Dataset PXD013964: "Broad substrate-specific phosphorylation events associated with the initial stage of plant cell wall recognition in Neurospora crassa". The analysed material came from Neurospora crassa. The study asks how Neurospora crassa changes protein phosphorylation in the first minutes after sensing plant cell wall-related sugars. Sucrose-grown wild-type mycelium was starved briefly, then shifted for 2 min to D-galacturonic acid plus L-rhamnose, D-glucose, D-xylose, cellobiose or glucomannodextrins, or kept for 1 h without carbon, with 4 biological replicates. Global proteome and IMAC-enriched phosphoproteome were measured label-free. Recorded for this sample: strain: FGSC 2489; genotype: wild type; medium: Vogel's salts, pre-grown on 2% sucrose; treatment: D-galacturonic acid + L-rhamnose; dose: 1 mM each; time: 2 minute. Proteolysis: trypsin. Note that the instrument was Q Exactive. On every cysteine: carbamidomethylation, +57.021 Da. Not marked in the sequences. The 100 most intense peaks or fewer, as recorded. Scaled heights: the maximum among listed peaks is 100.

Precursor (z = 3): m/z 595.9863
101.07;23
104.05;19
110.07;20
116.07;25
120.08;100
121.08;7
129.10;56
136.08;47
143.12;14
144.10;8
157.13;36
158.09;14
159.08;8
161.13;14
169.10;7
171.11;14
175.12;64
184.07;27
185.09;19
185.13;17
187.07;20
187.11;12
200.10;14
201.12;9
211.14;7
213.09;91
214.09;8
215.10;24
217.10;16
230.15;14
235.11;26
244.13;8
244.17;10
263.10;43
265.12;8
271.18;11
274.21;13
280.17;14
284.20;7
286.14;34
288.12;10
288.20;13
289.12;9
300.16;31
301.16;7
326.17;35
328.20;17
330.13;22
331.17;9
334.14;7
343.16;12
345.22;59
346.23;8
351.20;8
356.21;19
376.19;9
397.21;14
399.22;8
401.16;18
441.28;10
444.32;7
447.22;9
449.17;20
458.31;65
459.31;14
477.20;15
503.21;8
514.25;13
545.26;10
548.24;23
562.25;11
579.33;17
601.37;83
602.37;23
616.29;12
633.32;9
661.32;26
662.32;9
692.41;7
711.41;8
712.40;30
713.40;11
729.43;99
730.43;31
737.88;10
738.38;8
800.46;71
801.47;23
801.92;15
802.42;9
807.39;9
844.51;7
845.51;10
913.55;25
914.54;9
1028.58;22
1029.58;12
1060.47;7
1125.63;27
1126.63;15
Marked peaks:
ion	m/z
y1+	175.12
y2+	288.20
y3+	345.22
y4+	458.31
y5+	601.37
y6+	729.43
y7+	800.46
y8+	913.55
y9+	1028.58
y10+	1125.63
b2+	263.10
b4+	477.20
b5+	548.24
b6+	661.32
y1-NH3+	158.09
y2-NH3+	271.18
y3-NH3+	328.20
y4-NH3+	441.28
y6-H2O+	711.41
y6-NH3+	712.40
y6-H2O++	356.21
a2+	235.11
int. LG-CO	143.12
int. AL-CO	157.13
int. DA-CO	159.08
int. LG	171.11
int. PD-CO	185.09
int. AL	185.13
int. DA	187.07
int. DV-CO	187.11
int. AQ	200.10
int. LP	211.14
int. PD	213.09
int. DV	215.10
int. LGI	284.20
int. VDA	286.14
int. DAL	300.16
int. LPD	326.17
int. DVD	330.13
int. AQE(me)	343.16
int. DALP	397.21
int. VDAL	399.22
int. DVDA	401.16
imm(Q)	101.07
imm(F)	120.08
imm(F) 13C	121.08
int. PD 13C	214.09
int. DAL 13C	301.16
y3+ 13C	346.23
y4+ 13C	459.31
y5+ 13C	602.37
b6+ 13C	662.32
y6-NH3+ 13C	713.40
y6+ 13C	730.43
y7+ 13C	801.47
y9+ 13C	1029.58
y10+ 13C	1126.63
Peptide candidates: {"FDVDALPDLAQE(me)LGIR": 0.90}
PTMs: methylation on E12
Formula: C80H128N20O26
Precursor error: +3.5 ppm
Intensity explained: 73%
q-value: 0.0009
From protein: Thioredoxin II (NCU06556, F5HBN4)
Species: Neurospora crassa
Residues the ladder does not order: F1-D2, V3-D4